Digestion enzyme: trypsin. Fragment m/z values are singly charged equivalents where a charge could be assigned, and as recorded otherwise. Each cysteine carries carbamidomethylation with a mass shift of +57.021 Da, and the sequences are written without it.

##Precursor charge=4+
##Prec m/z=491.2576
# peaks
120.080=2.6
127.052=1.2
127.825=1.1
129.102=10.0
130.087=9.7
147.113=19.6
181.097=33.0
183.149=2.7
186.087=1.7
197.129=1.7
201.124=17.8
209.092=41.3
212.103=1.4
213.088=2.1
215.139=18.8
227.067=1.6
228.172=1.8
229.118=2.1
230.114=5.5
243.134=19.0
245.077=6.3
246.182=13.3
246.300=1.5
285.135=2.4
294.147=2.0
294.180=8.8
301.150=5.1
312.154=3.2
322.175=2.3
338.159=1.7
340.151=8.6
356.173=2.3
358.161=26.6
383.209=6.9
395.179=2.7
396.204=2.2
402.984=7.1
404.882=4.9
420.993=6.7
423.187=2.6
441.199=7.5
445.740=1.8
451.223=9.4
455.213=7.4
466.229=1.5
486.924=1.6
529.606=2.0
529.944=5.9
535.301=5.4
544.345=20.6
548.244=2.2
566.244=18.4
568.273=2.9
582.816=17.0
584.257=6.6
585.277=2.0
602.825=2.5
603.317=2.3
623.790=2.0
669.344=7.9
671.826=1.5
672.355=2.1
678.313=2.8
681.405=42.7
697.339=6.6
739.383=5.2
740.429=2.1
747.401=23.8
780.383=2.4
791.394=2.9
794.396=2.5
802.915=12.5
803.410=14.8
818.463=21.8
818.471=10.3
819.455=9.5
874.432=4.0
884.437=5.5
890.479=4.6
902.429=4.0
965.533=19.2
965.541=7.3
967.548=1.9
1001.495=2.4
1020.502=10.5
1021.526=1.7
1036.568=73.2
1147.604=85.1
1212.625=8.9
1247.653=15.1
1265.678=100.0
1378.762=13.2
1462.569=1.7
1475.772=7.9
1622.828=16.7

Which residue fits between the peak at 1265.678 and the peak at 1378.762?
The separation is 113.084, consistent with leucine or isoleucine (L/I) at residue mass 113.084.

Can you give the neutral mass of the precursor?
Taking the proton mass 1.00728 off the m/z and then multiplying by 4 gives 1961.001 Da.

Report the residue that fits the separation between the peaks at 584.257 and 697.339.
Subtraction gives 113.082, which matches the residue mass of leucine or isoleucine (L/I) (113.084).

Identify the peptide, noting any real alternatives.
EPLEDLTQAFHHGQIVK (prob. 99%)

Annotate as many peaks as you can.
mz,ion
147.113,y1
246.182,y2
544.345,y5
681.405,y6
818.463,y7
965.533,y8
1036.568,y9
582.816,y10^2
1265.678,y11
1378.762,y12
747.401,y13^2
1622.828,y14
584.257,b5
697.339,b6
129.102,y1-H2O
130.087,y1-NH3
228.172,y2-H2O
1147.604,y10-NH3
1247.653,y11-H2O
1475.772,y13-H2O
802.915,y14-H2O^2
803.410,y14-NH3^2
209.092,b2-H2O
322.175,b3-H2O
451.223,b4-H2O
566.244,b5-H2O
780.383,b7-H2O
669.344,a6
186.087,internal GQ
197.129,internal LT-H2O
201.124,internal DL-CO
212.103,internal TQ-H2O
215.139,internal LT
227.067,internal ED-H2O
229.118,internal DL
230.114,internal TQ
243.134,internal LE
245.077,internal ED
285.135,internal FH
301.150,internal TQA
340.151,internal LED-H2O
356.173,internal AFH
358.161,internal LED
455.213,internal PLED
120.080,imm F

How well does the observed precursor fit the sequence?
Expected m/z 491.2574; deviation +0.3 ppm.

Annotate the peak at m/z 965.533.
m/z 965.533: y8, the last 8 residues (FHHGQIVK), charge 1+.

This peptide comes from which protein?
rRNA biogenesis protein RRP5 (LOC113504910, A0A7E5WR43, Trichoplusia ni), residues 562 to 578.

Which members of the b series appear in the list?
b5 and b6.